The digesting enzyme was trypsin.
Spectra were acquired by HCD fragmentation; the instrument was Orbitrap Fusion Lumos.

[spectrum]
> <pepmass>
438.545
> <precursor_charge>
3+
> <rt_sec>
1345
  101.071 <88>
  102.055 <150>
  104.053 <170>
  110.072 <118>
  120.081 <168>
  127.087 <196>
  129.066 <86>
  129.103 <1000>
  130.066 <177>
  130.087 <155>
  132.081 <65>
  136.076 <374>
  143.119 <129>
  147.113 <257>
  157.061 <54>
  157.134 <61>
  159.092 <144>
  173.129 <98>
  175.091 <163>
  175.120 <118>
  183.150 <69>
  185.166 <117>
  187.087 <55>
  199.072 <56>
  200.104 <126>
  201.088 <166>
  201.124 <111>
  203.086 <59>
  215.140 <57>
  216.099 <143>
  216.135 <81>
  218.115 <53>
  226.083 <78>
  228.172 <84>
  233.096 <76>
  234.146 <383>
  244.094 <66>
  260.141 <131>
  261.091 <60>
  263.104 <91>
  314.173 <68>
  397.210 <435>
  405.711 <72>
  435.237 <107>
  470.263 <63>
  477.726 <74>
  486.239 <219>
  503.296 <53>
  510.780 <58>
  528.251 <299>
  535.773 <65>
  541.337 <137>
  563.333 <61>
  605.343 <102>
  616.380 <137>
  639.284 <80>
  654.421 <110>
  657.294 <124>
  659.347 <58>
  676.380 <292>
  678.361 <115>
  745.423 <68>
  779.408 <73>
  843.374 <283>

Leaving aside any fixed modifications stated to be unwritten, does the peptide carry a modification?
Modifications to report: none.

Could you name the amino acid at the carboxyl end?
Residue: lysine (K).

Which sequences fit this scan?
NEVKWEMYSK [99%]

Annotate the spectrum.
102.06 is imm E | 104.05 is imm M | 129.10 is y1-H2O | 130.09 is y1-NH3 | 136.08 is imm Y | 147.11 is y1 | 159.09 is imm W | 216.10 is a2 | 216.14 is y2-H2O | 226.08 is b2-H2O | 234.15 is y2 | 244.09 is b2 | 397.21 is y3 | 477.73 is y7-NH3^2 | 486.24 is y7^2 | 528.25 is y4 | 535.77 is y8^2 | 639.28 is y5-H2O | 657.29 is y5 | 843.37 is y6

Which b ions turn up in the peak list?
b2.

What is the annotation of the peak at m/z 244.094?
m/z 244.094, ion b2, the first 2 residues (NE), charge 1+.

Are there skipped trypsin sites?
missed=1; after K4.